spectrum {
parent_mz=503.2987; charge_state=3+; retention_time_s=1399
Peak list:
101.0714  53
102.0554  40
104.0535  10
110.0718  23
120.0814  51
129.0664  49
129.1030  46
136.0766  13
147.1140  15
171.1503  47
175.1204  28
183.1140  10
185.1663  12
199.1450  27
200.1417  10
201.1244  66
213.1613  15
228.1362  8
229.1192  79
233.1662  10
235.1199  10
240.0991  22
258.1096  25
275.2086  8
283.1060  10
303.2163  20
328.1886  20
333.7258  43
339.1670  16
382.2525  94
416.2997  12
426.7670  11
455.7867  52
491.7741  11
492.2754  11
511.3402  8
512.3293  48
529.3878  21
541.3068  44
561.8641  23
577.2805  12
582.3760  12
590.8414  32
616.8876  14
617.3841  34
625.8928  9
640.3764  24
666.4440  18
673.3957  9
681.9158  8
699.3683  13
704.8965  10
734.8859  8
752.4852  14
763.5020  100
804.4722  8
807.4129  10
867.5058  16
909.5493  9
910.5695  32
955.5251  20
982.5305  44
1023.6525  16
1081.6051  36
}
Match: GAEQVLFPHLIKR
ID confidence: 0.99
Runners-up: n/a
Precursor error: +4.8 ppm
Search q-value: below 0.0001
Precursor neutral mass: 1506.874 Da
Residues the ladder does not order: G1-A2
Identified fragments: 175.1204 (y1); 303.2163 (y2); 416.2997 (y3); 529.3878 (y4); 666.4440 (y5); 333.7258 (y5++); 763.5020 (y6); 382.2525 (y6++); 910.5695 (y7); 455.7867 (y7++); 1023.6525 (y8); 512.3293 (y8++); 561.8641 (y9++); 625.8928 (y10++); 129.0664 (b2); 258.1096 (b3); 200.1417 (y3-NH3++); 617.3841 (y10-NH3++); 240.0991 (b3-H2O); 101.0714 (a2); 185.1663 (int VL-CO); 213.1613 (int VL); 228.1362 (int QV); 235.1199 (int PH); 102.0554 (immonium E); 110.0718 (immonium H); 120.0814 (immonium F)
Likely co-fragmented peptide: VEVVVDDGIAHVKK (3+), giving 147.1140 (y1); 229.1192 (b2); 275.2086 (y2); 328.1886 (b3); 511.3402 (y4); 582.3760 (y5); 752.4852 (y7); 867.5058 (y8); 982.5305 (y9); 1081.6051 (y10)

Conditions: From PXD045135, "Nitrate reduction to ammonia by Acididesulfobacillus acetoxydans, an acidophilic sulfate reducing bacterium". The analysed material came from Acididesulfobacillus acetoxydans. Experimental condition: strain: DSM 29876; material: cells; medium: anoxic basal medium with glycerol and yeast extract; time: mid-exponential phase; treatment: nitrate as electron acceptor (20 mM nitrate). Protein digestion was performed with trypsin. The mass spectrometer used was Orbitrap Exploris 480, with HCD as the fragmentation method.